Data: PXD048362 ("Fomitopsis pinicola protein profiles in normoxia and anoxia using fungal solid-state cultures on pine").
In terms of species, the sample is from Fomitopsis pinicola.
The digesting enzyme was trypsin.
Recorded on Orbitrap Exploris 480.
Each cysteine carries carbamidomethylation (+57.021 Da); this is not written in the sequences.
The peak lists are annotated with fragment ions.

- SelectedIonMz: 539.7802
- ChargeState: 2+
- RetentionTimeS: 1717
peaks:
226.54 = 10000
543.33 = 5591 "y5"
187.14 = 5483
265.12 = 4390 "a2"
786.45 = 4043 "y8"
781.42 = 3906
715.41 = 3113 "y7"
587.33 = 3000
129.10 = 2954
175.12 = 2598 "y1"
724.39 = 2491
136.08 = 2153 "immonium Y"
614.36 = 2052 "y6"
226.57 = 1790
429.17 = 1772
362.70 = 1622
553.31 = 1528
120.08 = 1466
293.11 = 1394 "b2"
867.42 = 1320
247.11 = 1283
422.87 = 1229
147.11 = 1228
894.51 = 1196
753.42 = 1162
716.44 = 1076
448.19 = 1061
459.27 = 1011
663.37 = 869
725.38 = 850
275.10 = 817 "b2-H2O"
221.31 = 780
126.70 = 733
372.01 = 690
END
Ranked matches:
  EYATAPLGTR [0.99]
Formula: C47H75N13O16 | Calculated monoisotopic mass: 1077.5455 Da | Share of listed intensity explained: 34% | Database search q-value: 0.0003 | Precursor neutral mass: 1077.546 Da
Likely interfering peptide: RLPGEVEIHQNGLR, charge 3, m/z 539.97; its peaks: 459.27 y4, 553.31 b5, 587.33 y5, 724.39 y6, 781.42 b7, 894.51 b8